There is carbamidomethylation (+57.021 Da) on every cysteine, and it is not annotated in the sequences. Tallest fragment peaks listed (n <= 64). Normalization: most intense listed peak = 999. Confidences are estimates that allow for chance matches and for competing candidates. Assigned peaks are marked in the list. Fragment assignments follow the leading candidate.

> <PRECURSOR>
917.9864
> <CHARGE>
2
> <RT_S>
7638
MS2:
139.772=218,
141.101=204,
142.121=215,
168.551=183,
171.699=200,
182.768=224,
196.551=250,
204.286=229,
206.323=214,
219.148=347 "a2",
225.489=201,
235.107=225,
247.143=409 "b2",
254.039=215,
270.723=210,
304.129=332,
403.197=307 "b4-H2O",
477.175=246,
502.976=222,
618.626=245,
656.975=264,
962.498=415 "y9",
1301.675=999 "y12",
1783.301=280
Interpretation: VFSSIPLEGLGQSELMK
Reliability: 60%
Neutral mass: 1833.958 Da

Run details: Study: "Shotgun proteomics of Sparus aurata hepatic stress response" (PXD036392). The material is from Sparus aurata. Recorded for this sample: material: liver; trial: hypoxia; time: 48 h. The proteins had been digested by trypsin. Run on Q Exactive.